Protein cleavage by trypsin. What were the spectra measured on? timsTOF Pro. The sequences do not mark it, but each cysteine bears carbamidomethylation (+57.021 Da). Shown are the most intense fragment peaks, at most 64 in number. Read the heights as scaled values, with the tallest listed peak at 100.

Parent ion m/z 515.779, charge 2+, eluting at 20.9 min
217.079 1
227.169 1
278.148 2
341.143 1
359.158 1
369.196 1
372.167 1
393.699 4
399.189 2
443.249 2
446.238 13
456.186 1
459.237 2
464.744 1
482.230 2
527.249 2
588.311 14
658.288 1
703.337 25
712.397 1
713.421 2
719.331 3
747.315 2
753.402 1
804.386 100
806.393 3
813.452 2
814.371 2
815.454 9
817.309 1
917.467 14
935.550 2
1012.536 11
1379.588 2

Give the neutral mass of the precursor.
A neutral mass of 1029.543 Da follows from (m/z − 1.00728) × 2.

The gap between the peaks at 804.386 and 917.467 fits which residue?
The match is leucine or isoleucine (L/I): gap 113.081, residue mass 113.084.

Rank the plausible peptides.
LLTDAAPAMK [secure]

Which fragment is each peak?
217.079 is internal TD, 278.148 is y2, 443.249 is b4, 446.238 is y4, 459.237 is y9++, 588.311 is y6, 703.337 is y7, 753.402 is b8, 804.386 is y8, 917.467 is y9

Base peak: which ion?
What appears at m/z 804.386 is y8, namely the last 8 residues (TDAAPAMK), charge 1+.

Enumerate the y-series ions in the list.
y2, y4, y6, y7, y8 and y9.

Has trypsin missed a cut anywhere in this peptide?
It has none.